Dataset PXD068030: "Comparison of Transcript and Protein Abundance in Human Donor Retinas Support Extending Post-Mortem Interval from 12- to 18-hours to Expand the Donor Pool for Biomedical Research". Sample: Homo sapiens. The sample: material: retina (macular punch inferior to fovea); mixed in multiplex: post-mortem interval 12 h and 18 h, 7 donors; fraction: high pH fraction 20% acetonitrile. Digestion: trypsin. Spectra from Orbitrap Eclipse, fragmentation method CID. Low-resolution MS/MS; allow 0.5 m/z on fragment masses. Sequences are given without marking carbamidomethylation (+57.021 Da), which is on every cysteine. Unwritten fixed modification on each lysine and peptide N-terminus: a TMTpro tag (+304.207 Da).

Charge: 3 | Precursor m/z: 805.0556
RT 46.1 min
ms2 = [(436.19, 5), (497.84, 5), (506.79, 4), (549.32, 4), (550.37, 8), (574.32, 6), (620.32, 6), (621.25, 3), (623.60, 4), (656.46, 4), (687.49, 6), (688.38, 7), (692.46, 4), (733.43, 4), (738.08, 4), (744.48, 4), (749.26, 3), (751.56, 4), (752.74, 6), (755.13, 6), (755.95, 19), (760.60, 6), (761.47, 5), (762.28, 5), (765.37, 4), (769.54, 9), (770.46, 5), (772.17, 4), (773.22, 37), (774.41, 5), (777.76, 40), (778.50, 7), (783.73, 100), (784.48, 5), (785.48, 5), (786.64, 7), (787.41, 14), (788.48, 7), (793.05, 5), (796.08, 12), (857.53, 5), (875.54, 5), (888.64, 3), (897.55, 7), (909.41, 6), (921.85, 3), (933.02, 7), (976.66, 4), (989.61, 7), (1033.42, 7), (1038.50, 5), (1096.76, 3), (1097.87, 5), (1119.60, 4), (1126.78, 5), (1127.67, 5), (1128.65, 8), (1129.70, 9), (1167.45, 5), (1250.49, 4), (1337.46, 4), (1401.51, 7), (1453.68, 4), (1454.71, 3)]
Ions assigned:
436.19 → y3
549.32 → y4
620.32 → y5
749.26 → y6
909.41 → y7
1038.50 → y8
1167.45 → y9
1401.51 → y11
769.54 → y12++
574.32 → b3
687.49 → b4
875.54 → b6
506.79 → b7++
550.37 → b8++
688.38 → b10++
897.55 → b13++
933.02 → b14++
989.61 → b15++
857.53 → b6-H2O
Best candidate: AVVLTSHSM[Oxidation]EECEALCTR
Reliability: 0.99
Other contenders: none found
Modifications: oxidation on M9 | Elemental formula: C92[13C]7H166N26[15N]2O35S3 | Cleavages seen: 12 of 17 | Taxon: Homo sapiens | Observed mass: 2412.145 Da | Order not fixed by the main ion series: A1-V3, T5-S6, C16-R18